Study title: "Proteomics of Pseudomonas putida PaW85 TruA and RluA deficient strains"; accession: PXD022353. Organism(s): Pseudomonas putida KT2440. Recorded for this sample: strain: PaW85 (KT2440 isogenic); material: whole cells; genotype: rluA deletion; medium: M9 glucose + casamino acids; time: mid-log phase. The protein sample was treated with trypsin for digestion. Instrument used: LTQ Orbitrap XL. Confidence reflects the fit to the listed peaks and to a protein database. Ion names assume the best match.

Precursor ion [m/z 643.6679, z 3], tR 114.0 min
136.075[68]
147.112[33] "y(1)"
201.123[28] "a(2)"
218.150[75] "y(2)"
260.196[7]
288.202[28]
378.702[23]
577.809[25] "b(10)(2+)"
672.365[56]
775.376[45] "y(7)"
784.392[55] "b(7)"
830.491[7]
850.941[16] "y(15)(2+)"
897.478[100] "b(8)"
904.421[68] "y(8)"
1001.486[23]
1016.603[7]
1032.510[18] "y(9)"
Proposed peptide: VEDARNVLKEGEEIEAK (high)
PTMs: none | Elemental formula: C81H137N23O31 | Calculated mass: 1927.9851 Da | Backbone bonds with an ion: 7 of 16 | From protein: 30S ribosomal protein S1 (rpsA, Q88M03) | Protein positions: 506-522 | Species: Pseudomonas putida | Residues whose order the peaks leave open: V1-E2, D3-V7, G11-E15